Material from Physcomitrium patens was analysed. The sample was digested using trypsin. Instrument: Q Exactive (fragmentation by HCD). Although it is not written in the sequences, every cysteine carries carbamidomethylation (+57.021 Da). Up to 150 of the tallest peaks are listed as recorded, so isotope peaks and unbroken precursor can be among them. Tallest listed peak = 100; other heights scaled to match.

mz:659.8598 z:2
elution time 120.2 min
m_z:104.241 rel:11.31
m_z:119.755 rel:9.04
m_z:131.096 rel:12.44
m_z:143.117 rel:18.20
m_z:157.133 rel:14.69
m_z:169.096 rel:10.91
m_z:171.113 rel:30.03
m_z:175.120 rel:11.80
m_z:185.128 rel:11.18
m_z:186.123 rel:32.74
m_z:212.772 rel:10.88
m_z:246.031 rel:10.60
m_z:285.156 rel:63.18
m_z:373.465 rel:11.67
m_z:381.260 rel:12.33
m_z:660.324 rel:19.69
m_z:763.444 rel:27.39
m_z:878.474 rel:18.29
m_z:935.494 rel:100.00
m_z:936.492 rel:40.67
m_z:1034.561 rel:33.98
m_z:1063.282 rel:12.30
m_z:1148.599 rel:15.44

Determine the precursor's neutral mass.
(m/z − 1.00728) × 2 = 1317.705 Da.

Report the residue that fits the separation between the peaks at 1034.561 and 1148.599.
A gap of 114.038 fits asparagine (N), residue mass 114.043.

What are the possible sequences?
VANVGDSGFVVVR
How sure: 99%
Lower-ranked matches: none in contention

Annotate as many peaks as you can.
mz,ion
143.117,a2
171.113,b2
175.120,y1
285.156,b3
763.444,y7
878.474,y8
935.494,y9
936.492,y9 isotope
1034.561,y10
1148.599,y11

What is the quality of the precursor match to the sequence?
Expected m/z 659.8593; deviation +0.7 ppm.